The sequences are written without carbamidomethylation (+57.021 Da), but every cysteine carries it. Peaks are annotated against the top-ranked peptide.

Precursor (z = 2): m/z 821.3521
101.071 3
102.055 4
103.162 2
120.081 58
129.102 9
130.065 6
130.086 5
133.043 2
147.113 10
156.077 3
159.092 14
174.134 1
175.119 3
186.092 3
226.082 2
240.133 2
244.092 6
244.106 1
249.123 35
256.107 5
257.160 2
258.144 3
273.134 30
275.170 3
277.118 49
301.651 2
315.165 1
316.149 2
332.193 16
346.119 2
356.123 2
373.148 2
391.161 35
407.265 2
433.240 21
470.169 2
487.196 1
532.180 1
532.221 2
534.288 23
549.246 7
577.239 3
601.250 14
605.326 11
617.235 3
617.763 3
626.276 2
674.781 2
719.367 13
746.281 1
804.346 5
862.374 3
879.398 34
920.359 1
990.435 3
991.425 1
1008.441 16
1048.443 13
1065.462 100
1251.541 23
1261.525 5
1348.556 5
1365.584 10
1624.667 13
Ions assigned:
147.113	y1 +K
275.170	y2 +Q
332.193	y3 +G
433.240	y4 +T
534.288	y5 +T
605.326	y6 +A
719.367	y7 +N
879.398	y8 +C
1008.441	y9 +E
1065.462	y10 +G
1251.541	y11 +W
626.276	y11++
1365.584	y12 +N
277.118	b2 +FE
391.161	b3 +N
577.239	b4 +W
129.102	y1-H2O
130.086	y1-NH3
257.160	y2-H2O
258.144	y2-NH3
315.165	y3-NH3
862.374	y8-NH3
990.435	y9-H2O
1048.443	y10-NH3
617.763	y11-NH3++
1348.556	y12-NH3
674.781	y12-NH3++
373.148	b3-H2O
617.235	b5-NH3
746.281	b6-NH3
249.123	a2
549.246	a4
226.082	internal-EN-H2O
244.092	internal-EN
244.106	internal-WG
346.119	internal-CNA
487.196	internal-ENWG
101.071	immonium Q
102.055	immonium E
120.081	immonium F
133.043	immonium C(cam)
159.092	immonium W
Peptide matches:
#1 FENWGECNATTGQK, 99%
Modified residues: only the fixed ones
Molecular formula: C69H100N20O25S
Monoisotopic mass: 1640.6889 Da
Share of listed intensity explained: 84%
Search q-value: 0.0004
Order taken from the database: F1-E2

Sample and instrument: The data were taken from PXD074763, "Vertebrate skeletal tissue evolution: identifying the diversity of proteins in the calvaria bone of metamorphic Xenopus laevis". Sample organism: Xenopus laevis. The study characterises the protein composition of calvaria (frontoparietal) bone from metamorphic Xenopus laevis tadpoles, to compare variation between sister proteins produced by gene duplication. Bone matrix proteins were extracted sequentially with guanidine (E1) and then EDTA (E2) and analysed by shotgun proteomics. Recorded for this sample: material: calvaria bone (frontoparietal); time: stage NF60 (metamorphic tadpole). Cleavage enzyme: trypsin. Spectra were acquired on Q Exactive HF-X. Note that fragments of known charge are reported as if singly charged.